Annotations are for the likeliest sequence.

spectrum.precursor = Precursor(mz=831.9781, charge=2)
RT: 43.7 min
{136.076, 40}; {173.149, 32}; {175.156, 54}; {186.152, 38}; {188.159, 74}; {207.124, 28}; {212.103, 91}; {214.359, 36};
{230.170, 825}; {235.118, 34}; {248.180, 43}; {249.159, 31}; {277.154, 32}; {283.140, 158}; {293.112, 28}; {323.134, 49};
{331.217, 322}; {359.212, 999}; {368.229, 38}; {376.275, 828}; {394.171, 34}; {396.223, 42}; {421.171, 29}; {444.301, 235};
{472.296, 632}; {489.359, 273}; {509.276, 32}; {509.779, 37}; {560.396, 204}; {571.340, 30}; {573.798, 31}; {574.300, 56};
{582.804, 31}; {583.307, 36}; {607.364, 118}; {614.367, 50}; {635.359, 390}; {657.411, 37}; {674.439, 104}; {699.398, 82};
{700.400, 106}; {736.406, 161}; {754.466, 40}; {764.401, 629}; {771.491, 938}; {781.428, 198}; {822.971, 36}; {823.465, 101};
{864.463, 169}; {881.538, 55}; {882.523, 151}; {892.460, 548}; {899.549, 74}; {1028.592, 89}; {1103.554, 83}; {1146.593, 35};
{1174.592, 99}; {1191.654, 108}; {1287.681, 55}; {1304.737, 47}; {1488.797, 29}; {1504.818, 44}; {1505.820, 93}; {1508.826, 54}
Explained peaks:
359.212 b1+
771.491 y5+
376.275 y1+
230.170 tag ion
472.296 b2+
764.401 b4+
892.460 b5+
635.359 b3+
331.217 a1+
489.359 y2+
444.301 a2+
560.396 y3+
864.463 a5+
736.406 a4+
283.140 internal PNA
882.523 y6-NH3+
607.364 a3+
1191.654 y8+
674.439 y4+
823.465 precursor-NH3++
1174.592 b8+
212.103 internal PN
1028.592 y7+
1103.554 b7+
899.549 y6+
1287.681 b9+
1304.737 y9+
396.223 internal PNAI
754.466 y5-NH3+
136.076 imm(Y)
657.411 y4-NH3+
822.971 precursor-H2O++
1146.593 a8+
277.154 internal IY
249.159 internal IY-CO
421.171 internal YEQ
293.112 internal YE
Rank 1: [+229.1629]-EIYEQPNAIK[+229.1629], probability 0.99
Modified residues: a TMT 6/10/11-plex tag on the N-terminus and a TMT 6/10/11-plex tag on K10
Formula: C70[13C]8H125N15[15N]2O22
Calculated mass: 1661.9394 Da
Precursor error: +1.3 ppm
Bonds covered: 9 of 9
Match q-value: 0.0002
Precursor neutral mass: 1661.942 Da

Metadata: Peptides were generated by digestion with trypsin.